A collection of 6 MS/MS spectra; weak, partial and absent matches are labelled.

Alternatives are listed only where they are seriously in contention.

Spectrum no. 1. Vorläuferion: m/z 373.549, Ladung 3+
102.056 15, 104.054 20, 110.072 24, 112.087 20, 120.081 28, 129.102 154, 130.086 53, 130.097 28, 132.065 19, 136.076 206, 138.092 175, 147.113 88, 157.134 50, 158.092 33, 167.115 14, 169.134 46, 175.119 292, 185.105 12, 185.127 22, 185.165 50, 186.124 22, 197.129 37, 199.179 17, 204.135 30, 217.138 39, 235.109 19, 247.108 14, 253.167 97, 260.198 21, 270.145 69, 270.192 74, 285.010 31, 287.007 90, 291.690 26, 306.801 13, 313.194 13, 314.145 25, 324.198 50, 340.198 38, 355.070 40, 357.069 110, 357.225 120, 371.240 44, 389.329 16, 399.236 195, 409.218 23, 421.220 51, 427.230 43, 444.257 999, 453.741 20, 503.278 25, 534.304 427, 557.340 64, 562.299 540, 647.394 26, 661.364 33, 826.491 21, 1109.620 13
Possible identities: no reliable match

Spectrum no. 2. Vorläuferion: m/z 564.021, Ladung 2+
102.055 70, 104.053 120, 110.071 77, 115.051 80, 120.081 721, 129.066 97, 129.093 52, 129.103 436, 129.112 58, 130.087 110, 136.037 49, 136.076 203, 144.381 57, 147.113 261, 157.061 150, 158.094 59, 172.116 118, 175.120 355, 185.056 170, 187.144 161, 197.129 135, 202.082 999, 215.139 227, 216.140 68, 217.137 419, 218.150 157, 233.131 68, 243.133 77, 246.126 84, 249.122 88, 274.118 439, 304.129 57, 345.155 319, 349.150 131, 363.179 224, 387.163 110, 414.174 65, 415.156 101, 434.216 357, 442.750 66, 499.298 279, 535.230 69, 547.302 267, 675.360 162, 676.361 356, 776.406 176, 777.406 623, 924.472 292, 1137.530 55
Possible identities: no confident match

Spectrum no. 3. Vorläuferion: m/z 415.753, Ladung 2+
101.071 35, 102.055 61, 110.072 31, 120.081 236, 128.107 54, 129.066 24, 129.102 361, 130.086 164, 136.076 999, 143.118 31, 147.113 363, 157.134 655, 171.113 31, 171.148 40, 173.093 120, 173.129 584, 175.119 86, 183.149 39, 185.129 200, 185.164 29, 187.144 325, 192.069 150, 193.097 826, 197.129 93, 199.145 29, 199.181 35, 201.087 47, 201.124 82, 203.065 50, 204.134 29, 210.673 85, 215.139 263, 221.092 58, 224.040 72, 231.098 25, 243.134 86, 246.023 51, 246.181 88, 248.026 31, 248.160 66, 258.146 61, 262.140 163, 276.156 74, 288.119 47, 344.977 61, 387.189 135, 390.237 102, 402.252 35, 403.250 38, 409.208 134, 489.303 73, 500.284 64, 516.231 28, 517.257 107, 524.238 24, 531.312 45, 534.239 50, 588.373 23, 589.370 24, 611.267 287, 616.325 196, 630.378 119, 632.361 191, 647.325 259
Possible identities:
  EIVVAATK [more likely than not, 75%]
Fragment matches: 102.055 a1, 129.102 y1-H2O, 130.086 y1-NH3, 147.113 y1, 215.139 a2, 243.134 b2, 248.160 y2, 390.237 y4, 489.303 y5, 588.373 y6

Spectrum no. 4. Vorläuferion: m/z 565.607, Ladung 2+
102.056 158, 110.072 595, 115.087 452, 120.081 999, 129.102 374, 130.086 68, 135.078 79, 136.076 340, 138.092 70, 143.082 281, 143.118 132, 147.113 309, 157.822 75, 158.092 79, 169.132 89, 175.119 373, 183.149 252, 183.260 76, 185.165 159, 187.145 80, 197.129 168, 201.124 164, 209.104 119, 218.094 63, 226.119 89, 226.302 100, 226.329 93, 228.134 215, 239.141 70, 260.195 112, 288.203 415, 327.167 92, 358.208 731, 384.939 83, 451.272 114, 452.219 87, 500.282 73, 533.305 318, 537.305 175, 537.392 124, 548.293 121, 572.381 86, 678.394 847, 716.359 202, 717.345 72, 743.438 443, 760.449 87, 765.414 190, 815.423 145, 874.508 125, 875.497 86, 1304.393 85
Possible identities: no reliable match

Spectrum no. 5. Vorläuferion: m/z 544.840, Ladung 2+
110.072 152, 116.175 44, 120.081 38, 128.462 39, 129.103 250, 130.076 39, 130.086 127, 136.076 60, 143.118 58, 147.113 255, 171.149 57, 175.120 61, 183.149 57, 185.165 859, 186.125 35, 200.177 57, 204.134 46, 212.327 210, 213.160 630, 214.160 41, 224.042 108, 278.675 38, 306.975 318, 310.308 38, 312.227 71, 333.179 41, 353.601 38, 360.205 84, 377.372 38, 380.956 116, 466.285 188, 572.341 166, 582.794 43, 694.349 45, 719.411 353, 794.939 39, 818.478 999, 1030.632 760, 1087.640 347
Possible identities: unassigned

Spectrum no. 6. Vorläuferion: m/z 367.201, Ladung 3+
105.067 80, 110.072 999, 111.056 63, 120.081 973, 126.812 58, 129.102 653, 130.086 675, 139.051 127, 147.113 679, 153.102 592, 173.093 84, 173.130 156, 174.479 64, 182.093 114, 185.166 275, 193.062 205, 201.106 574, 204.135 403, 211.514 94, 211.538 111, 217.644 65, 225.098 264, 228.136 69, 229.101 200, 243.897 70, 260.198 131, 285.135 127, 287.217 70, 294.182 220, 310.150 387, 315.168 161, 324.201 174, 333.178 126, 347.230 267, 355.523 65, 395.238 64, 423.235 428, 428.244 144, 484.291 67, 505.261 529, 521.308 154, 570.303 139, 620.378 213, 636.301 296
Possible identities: unknown

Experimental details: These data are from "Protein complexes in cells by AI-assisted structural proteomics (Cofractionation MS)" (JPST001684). This one is from Bacillus subtilis subsp. subtilis str. 168. Proteins were digested with trypsin. Analysis was carried out on Q Exactive.